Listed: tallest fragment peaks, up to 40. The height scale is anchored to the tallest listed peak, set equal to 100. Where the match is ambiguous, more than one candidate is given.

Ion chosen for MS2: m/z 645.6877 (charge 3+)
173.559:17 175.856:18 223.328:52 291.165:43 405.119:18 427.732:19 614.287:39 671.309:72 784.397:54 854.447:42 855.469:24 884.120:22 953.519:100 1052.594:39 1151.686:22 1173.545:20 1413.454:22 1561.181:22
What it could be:
  MELRQPVVVVLGHADSGK - highly likely, 90%
Formula: C84H143N25O25S
Monoisotopic mass: 1934.0408 Da
Mass error: +0.3 ppm
Backbone bonds with an ion: 7 of 17
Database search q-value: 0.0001
Source protein: Probable translation initiation factor IF-2 (aIF-2, A0A060HQ01)
Neutral mass: 1934.041 Da
Annotated peaks: 291.165 is y3, 427.732 is b7^2, 614.287 is y6, 671.309 is y7, 784.397 is y8, 854.447 is b7, 953.519 is b8, 1052.594 is b9

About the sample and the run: Origin (species): Nitrososphaera viennensis EN76. enzyme=trypsin. The spectra were recorded on Q Exactive Plus. The software merged each recognised isotope cluster into one peak at charge 1.